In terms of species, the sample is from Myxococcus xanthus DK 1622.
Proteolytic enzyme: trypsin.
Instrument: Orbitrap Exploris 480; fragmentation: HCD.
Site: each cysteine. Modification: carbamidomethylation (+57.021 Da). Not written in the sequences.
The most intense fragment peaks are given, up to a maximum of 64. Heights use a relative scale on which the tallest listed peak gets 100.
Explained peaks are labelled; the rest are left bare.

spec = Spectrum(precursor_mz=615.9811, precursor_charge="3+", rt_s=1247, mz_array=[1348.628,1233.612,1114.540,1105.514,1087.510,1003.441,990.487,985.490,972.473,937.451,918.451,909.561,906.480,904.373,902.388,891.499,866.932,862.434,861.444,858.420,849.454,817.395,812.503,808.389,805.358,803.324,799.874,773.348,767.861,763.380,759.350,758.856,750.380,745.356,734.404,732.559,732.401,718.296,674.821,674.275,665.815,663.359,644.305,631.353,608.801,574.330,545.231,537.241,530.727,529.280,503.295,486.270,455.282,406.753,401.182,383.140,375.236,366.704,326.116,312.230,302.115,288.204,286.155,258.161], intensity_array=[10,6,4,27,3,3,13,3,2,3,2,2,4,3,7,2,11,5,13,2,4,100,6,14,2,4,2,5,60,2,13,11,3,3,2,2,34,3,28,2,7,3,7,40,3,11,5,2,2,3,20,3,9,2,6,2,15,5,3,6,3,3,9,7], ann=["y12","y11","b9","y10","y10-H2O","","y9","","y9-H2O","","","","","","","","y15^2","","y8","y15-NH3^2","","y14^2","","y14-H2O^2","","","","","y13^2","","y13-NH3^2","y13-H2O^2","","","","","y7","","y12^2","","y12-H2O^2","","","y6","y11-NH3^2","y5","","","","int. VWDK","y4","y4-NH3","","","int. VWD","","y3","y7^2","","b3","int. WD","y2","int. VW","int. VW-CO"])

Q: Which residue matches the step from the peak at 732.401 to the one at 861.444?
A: The difference is 129.043, which corresponds to glutamate (E), residue mass 129.043.

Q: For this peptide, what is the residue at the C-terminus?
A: Arginine, symbol R.

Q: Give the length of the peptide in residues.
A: 16 residues.

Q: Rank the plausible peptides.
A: LVVWDKDEETGAQSIR
Confidence in the match: almost certain
Alternatives: none

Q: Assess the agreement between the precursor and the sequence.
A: Error in ppm: -2.9 (calculated m/z 615.9829).

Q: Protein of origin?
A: DNA-directed RNA polymerase subunit beta (rpoB, Q1D7U3), residues 106 to 121.

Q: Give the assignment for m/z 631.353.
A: The ion y6 accounts for m/z 631.353: the last 6 residues (GAQSIR), charge 1+.

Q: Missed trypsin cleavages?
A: 1 altogether: after K6.